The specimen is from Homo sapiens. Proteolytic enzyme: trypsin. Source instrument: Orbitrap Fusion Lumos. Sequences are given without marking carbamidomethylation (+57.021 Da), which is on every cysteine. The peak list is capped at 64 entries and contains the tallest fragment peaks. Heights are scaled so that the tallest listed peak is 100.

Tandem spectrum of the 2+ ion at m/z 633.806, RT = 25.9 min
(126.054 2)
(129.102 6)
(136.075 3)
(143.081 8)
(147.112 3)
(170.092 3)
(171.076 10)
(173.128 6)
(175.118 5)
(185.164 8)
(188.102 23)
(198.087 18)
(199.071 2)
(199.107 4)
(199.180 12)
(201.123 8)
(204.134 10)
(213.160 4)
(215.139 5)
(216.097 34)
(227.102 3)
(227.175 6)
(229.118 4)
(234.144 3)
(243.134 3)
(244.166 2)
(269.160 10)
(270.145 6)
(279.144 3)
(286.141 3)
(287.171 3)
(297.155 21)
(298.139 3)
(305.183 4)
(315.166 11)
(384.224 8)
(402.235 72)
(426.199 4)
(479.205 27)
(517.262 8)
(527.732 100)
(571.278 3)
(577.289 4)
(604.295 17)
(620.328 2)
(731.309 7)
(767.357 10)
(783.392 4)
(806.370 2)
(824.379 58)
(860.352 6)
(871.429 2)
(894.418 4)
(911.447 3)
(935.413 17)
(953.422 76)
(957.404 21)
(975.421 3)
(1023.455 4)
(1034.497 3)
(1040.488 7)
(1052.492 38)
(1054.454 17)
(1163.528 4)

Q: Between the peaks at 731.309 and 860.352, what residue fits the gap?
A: A residue mass of 129.043, that of glutamate (E), matches the observed gap of 129.043.

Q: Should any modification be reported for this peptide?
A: Nope.

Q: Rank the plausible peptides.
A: LVPPECHCVR
Assignment confidence: 99%

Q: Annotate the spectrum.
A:
y8²⁺ 527.732
y7²⁺ 479.205
y7 957.404
y8 1054.454
a2 185.164
y5 731.309
y6 860.352
y1 175.118
b2 213.160
y4 571.278
b8-H2O 975.421
Probably mixed in: NTVEGYSDPTGK [z=2] - y1 147.112, y2 204.134, b2 216.097, y3 305.183, b3 315.166, y4 402.235, y5 517.262, y6 604.295, y7 767.357, y8 824.379, y9 953.422, y10 1052.492